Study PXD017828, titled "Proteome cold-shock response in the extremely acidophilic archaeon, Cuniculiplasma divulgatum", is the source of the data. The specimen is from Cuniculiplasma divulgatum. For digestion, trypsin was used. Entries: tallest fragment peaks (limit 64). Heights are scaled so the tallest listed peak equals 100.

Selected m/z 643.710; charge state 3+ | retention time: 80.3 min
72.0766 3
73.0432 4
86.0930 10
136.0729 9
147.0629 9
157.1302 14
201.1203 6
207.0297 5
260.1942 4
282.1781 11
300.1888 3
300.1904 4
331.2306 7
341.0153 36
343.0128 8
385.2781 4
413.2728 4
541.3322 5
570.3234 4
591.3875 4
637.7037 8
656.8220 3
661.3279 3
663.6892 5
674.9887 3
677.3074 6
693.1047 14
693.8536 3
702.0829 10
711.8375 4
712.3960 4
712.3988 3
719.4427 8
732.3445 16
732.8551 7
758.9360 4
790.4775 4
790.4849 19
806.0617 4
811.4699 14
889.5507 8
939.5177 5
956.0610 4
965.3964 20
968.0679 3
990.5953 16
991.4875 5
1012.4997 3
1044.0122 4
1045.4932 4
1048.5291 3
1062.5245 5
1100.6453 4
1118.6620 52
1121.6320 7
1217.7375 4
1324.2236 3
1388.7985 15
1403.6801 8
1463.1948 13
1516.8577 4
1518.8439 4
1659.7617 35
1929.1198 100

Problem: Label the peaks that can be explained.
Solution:
260.1942 → y2 +LK
331.2306 → y3 +A
591.3875 → y5 +FI
719.4427 → y6 +Q
790.4849 → y7 +A
889.5507 → y8 +V
990.5953 → y9 +T
1118.6620 → y11 +GA
1217.7375 → y12 +V
1388.7985 → y14 +GN
1516.8577 → y16 +GA
758.9360 → y16++
201.1203 → b2 +IS
300.1904 → b3 +V
413.2728 → b4 +I
541.3322 → b6 +GA
712.3988 → b8 +GN
811.4699 → b9 +V
939.5177 → b11 +GA
1100.6453 → y11-H2O
282.1781 → b3-H2O
1121.6320 → b13-H2O
385.2781 → a4
637.7037 → p-H2O+++
1929.1198 → p

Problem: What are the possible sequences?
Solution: ISVIGAGNVGATVAQFIALK, probability 99%

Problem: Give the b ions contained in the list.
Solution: b2, b3, b4, b6, b8, b9 and b11.